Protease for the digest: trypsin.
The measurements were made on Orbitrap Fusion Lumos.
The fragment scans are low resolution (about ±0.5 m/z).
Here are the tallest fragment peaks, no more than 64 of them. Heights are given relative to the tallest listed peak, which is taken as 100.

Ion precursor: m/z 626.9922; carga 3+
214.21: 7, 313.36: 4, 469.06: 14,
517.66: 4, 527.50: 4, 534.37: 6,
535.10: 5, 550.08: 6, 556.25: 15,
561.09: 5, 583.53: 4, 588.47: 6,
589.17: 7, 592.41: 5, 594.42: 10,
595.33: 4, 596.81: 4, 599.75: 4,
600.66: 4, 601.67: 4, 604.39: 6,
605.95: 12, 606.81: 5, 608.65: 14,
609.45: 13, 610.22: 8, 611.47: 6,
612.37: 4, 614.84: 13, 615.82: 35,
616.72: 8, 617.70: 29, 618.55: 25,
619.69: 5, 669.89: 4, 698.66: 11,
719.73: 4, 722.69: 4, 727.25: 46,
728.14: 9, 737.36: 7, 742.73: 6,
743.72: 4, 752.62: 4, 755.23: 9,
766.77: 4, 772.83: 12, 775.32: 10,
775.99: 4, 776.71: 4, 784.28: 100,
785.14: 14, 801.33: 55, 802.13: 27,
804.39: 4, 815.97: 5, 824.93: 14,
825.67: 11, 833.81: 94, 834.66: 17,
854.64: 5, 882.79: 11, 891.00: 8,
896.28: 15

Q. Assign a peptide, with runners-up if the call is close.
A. VNVNGGAM(ox)ALGHPLGATGAR
Assignment confidence: almost certain

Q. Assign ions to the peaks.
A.
- b2, 214.21
- y10^2, 469.06
- y18^3, 556.25
- b7-H2O or y19^3, 594.42
- b13^2, 617.70
- y14^2, 669.89
- y15^2, 698.66
- y16^2, 727.25
- y17^2, 784.28
- y18^2, 833.81

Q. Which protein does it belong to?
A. acetyl-CoA C-acyltransferase (SELMODRAFT_450889, D8QWD7), residues 382 to 401.

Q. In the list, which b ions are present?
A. b2 and b13.

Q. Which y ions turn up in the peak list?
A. y10, y14, y15, y16, y17 and y18.

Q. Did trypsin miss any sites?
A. No missed sites.